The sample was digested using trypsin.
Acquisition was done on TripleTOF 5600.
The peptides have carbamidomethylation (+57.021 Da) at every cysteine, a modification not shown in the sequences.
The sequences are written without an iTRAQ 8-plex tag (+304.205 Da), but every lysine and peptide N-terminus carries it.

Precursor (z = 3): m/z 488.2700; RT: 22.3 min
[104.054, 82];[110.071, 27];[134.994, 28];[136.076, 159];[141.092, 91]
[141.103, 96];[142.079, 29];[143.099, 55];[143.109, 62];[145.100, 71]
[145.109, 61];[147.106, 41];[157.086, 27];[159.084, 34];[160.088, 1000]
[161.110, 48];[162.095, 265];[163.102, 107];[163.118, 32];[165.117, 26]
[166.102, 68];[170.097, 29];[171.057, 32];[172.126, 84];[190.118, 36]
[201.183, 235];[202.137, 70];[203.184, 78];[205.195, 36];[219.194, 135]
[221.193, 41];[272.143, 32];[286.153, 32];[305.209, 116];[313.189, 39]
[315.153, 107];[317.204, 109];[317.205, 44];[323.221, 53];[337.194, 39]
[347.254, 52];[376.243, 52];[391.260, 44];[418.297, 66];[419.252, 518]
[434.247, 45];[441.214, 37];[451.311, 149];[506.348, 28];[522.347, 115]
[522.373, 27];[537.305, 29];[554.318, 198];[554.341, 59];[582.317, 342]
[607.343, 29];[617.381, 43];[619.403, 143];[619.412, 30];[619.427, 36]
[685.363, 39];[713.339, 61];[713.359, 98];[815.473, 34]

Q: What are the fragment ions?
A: 451.31: y1, 522.35: y2, 619.41: y3, 419.25: b1, 582.32: b2, 713.36: b3, 391.26: a1, 554.32: a2, 685.36: a3, 104.05: imm. M, 136.08: imm. Y, 305.21: intact tag

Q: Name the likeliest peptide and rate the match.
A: NYMMPAK [firm]

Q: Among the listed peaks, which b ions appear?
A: b1, b2 and b3.

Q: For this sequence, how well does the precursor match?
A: Calc. m/z 488.2717, error -3.5 ppm.